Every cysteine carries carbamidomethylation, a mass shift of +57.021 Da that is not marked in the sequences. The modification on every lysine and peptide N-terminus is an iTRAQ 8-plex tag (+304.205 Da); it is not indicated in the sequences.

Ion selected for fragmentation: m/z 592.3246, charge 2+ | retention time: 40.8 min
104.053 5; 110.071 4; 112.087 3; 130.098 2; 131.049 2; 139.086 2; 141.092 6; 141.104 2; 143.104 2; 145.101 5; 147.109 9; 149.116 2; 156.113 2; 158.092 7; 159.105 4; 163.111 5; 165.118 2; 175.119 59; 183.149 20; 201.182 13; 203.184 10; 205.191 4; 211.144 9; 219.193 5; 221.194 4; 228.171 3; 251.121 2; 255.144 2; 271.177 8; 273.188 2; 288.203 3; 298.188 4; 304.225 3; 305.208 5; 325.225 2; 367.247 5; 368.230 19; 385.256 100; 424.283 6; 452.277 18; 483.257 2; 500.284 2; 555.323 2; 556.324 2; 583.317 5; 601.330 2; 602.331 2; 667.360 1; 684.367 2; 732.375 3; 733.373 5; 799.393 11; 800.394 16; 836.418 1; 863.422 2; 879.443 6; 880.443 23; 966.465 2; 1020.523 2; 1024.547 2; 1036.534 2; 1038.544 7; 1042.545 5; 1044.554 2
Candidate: FMTDPIR 0.99
Elemental formula: C46[13C]7H86N13[15N]O14S
Calculated mass: 1182.6374 Da
Precursor error: -2.3 ppm
Matched intensity: 61%
Bonds covered: 6 of 6
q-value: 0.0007
Neutral mass: 1182.635 Da
Order not shown by the fragments: none
Assignments: 104.053 = M immonium; 112.087 = R-NH3 immonium; 158.092 = y1-NH3; 175.119 = y1; 183.149 = int(PI-CO); 211.144 = int(PI); 271.177 = y2-NH3; 288.203 = y2; 367.247 = y3-H2O; 368.230 = y3-NH3; 385.256 = y3; 424.283 = a1; 452.277 = b1; 483.257 = y4-NH3; 500.284 = y4; 555.323 = a2; 583.317 = b2; 601.330 = y5; 684.367 = b3; 732.375 = y6; 799.393 = b4

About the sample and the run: The sample comes from Capra hircus. Experimental condition: strain: Anhui white goat; material: ovary; itraq mix: prepubertal and pubertal ovaries. The protease here was trypsin. The instrument used was Q Exactive HF.